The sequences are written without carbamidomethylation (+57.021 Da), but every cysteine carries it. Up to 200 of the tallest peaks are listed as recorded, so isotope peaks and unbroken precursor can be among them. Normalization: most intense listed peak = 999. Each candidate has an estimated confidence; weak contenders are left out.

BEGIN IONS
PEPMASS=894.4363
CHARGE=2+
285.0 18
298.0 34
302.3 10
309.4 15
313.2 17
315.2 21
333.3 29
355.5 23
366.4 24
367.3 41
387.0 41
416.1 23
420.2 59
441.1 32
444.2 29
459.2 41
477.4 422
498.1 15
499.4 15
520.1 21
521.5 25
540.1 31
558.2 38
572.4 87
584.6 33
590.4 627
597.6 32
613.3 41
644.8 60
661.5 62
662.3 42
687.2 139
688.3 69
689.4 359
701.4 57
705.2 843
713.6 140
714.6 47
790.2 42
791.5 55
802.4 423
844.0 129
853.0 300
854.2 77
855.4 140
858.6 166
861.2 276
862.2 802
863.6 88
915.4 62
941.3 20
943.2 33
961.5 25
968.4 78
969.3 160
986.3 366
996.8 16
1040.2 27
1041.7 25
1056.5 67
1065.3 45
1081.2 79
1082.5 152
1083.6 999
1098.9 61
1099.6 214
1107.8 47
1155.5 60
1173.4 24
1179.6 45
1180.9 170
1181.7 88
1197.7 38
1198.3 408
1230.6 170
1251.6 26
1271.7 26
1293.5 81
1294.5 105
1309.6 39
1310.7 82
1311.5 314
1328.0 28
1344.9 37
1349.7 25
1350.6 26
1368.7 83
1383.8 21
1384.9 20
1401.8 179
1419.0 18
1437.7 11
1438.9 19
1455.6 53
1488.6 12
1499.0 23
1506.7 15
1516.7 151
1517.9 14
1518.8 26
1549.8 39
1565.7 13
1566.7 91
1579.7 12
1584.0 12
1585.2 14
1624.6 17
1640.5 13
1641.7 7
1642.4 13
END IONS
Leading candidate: [Delta:H(2)C(2)]-NMDGNM[Oxidation]PLALVIGSEGK
Match confidence: probable, 90%
Other candidates: n/a
Mods: an acetaldehyde adduct on the N-terminus and oxidation on M6
Precursor mass error: -0.7 ppm
Intensity explained: 64%
Bond coverage: 12 of 16
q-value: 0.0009
Source protein: Putative TrmH family tRNA/rRNA methyltransferase YacO (yacO, Q06753)
Protein's organism: Bacillus subtilis
Observed mass: 1786.858 Da
Labelled peaks: 315.2 is y3-H2O | 333.3 is y3 | 387.0 is b3 | 416.1 is a4 | 420.2 is y4 | 444.2 is b4 | 459.2 is y5-H2O | 477.4 is y5 | 540.1 is b5-H2O | 558.2 is b5 | 572.4 is y6-H2O | 590.4 is y6 | 687.2 is b6-H2O | 689.4 is y7 | 701.4 is y14++ | 705.2 is b6 | 802.4 is y8 | 855.4 is y9-H2O | 915.4 is b8 | 968.4 is b9-H2O | 969.3 is b9-NH3 | 986.3 is b9 | 1082.5 is b10-NH3 | 1083.6 is y11 | 1099.6 is b10 | 1198.3 is b11 | 1230.6 is y12 | 1293.5 is b12-H2O | 1294.5 is b12-NH3 | 1311.5 is b12 | 1344.9 is y13 | 1350.6 is b13-H2O | 1368.7 is b13 | 1383.8 is y14-H2O | 1384.9 is y14-H2O iso1 | 1401.8 is y14 | 1455.6 is b14 | 1516.7 is y15 | 1517.9 is y15 iso1 | 1566.7 is b15-H2O

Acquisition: Species sampled: Bacillus subtilis subsp. subtilis str. 168. Sample conditions: strain: 168; material: cells; medium: LB; extract: anti-FLAG affinity pull-down, in-gel tryptic digest. Enzyme: trypsin. Mass spectrometer used: Q Exactive Plus. The fragment scans are low resolution (about ±0.5 m/z).